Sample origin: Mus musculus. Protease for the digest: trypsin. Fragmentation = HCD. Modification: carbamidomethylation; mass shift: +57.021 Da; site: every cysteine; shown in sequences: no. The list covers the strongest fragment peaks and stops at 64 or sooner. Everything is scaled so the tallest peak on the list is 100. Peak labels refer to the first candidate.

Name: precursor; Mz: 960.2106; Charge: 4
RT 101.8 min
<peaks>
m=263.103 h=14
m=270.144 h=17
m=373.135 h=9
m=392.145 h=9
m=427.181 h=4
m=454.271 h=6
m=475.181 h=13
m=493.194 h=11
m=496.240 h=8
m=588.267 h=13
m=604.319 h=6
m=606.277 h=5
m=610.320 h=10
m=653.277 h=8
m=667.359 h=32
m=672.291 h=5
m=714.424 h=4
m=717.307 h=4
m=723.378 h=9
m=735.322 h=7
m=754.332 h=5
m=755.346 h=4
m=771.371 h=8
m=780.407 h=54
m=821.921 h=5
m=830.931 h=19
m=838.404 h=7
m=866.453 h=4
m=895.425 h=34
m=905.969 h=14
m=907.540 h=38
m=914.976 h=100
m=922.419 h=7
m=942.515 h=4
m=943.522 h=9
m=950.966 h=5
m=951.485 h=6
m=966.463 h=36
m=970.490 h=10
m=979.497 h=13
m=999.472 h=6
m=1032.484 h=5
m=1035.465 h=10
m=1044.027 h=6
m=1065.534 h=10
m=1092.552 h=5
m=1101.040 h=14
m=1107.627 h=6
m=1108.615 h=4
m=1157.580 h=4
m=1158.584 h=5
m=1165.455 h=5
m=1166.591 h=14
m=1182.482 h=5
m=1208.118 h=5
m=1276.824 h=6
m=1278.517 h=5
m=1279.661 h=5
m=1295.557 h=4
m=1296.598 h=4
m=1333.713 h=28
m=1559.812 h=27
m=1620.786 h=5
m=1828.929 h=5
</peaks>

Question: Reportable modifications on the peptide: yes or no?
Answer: Yes; oxidation on M9.

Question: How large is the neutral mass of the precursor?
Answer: Multiplying (m/z − 1.00728) by 4 gives a neutral mass of 3836.813 Da.

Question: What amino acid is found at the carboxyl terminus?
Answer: K = lysine.

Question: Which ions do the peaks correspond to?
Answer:
- 263.10: b2
- 270.14: int PAT
- 373.14: int NEE
- 392.15: b3
- 427.18: int EEPA
- 454.27: y8++
- 475.18: b4-H2O
- 493.19: b4
- 496.24: int PATPE
- 588.27: b5-H2O
- 606.28: b5
- 610.32: y17+++
- 653.28: int PEPEAE
- 667.36: y12++
- 717.31: b6-H2O
- 735.32: b6
- 780.41: y14++
- 821.92: y15-H2O++
- 830.93: y15++
- 866.45: y16++
- 905.97: y17-H2O++
- 907.54: y8
- 914.98: y17++
- 970.49: y18-H2O++
- 979.50: y18++
- 1044.03: y19++
- 1101.04: y20++
- 1107.63: y10
- 1157.58: y21++
- 1165.46: b9-NH3
- 1182.48: b9
- 1208.12: y22++
- 1295.56: b10
- 1333.71: y12
- 1559.81: y14
- 1828.93: y17

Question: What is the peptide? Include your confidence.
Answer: DFETLENWM[Oxidation]LQTLNEEPATPEPEAEPPRAPELK
Estimated confidence: 0.99